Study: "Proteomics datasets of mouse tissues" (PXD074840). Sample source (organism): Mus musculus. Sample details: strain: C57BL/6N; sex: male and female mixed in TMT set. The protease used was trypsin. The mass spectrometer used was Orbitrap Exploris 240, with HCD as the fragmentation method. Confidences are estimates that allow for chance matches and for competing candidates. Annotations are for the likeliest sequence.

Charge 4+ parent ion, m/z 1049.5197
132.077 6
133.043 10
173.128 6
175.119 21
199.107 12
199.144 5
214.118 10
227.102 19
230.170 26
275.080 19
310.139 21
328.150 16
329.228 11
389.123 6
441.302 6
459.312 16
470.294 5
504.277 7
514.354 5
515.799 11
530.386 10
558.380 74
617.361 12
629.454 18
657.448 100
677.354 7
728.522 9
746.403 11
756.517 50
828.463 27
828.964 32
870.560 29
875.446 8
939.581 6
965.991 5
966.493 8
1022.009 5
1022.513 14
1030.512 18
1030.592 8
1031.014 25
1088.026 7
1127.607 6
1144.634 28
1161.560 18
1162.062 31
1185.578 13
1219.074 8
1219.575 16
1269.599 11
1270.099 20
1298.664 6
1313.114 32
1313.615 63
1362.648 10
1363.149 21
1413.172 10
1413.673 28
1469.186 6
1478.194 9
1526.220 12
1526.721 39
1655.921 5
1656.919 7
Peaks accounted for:
  133.043 imm(C(cam))
  175.119 y1
  199.107 int(PE-CO)
  199.144 int(VV)
  214.118 int(VN)
  227.102 int(PE)
  230.170 whole tag
  275.080 int(NC[+57.0215])
  310.139 int(PET-H2O)
  328.150 int(PET)
  329.228 b4(2+)
  389.123 int(NC[+57.0215]N)
  441.302 b2-H2O
  459.312 b2
  504.277 y4
  515.799 b7(2+)
  530.386 a3
  558.380 b3
  617.361 y5
  629.454 a4
  657.448 b4
  677.354 b10-NH3(2+)
  728.522 a5
  746.403 y6
  756.517 b5
  828.463 y11(2+)
  828.964 y11(2+) M+1
  870.560 b6
  875.446 y7
  965.991 y13(2+)
  966.493 y13(2+) M+1
  1022.513 y8
  1030.512 y14(2+)
  1030.592 b7
  1031.014 y14(2+) M+1
  1088.026 y15(2+)
  1127.607 b8-NH3
  1144.634 b8
  1161.560 y16(2+)
  1162.062 y16(2+) M+1
  1185.578 y9
  1219.074 y17(2+)
  1219.575 y17(2+) M+1
  1269.599 y18(2+)
  1270.099 y18(2+) M+1
  1298.664 y10
  1313.114 y19(2+)
  1313.615 y19(2+) M+1
  1362.648 y20(2+)
  1363.149 y20(2+) M+1
  1413.172 y21(2+)
  1413.673 y21(2+) M+1
  1469.186 y22-NH3(2+)
  1526.220 y23(2+)
  1526.721 y23(2+) M+1
  1655.921 y11
  1656.919 y11 M+1
Rank 1: K[+229.1629]TVVVNC[+57.0215]NPETVSTDFDEC[+57.0215]DK[+229.1629]LYFEELSLER (almost certain, 99%)
Modifications: a TMT 6/10/11-plex tag on K1, carbamidomethylation on C7, carbamidomethylation on C19 and a TMT 6/10/11-plex tag on K21; Chemical formula: C177[13C]8H290N42[15N]2O62S2; Precursor error: -1.1 ppm; Share of listed intensity explained: 96%; Cleavages seen: 25 of 30; Source protein: Carbamoyl-phosphate synthase [ammonia], mitochondrial (Cps1, Q8C196); Residues: 1009-1039; Taxon: Mus musculus; Measured neutral mass: 4194.050 Da; Residues whose order the peaks leave open: K1-T2, P9-E10, C19-D20, S28-E30